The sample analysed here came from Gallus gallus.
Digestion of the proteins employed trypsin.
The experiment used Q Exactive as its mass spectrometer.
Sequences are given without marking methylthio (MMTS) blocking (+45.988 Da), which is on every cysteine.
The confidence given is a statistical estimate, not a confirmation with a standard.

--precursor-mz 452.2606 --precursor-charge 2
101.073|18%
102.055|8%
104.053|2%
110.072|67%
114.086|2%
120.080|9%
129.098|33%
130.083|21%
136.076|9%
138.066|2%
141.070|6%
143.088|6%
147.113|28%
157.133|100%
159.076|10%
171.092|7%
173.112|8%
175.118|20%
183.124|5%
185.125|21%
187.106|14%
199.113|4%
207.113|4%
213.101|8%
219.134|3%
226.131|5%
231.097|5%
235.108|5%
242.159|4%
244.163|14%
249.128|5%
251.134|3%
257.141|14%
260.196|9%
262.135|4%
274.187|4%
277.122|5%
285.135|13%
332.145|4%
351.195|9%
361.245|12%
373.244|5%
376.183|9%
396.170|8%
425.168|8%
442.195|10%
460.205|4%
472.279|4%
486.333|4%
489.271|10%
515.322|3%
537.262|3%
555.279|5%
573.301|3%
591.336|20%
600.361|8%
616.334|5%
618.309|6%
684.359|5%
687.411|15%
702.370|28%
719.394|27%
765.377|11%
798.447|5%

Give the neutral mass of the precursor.
902.507 Da [(m/z − 1.00728) × 2].

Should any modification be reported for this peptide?
Nope.

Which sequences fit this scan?
AIQTETLK
Match confidence: confident, 99%

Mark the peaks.
147.113 (y1); 260.196 (y2); 361.245 (y3); 591.336 (y5); 719.394 (y6); 472.279 (y4-H2O); 702.370 (y6-NH3); 351.195 (y6-H2O++); 157.133 (a2); 332.145 (internal TET); 460.205 (internal QTET); 102.055 (Imm-E)
Probable co-eluting peptide: HFELGGDK (2+), giving 285.135 (b2); 376.183 (y4); 489.271 (y5); 618.309 (y6); 765.377 (y7)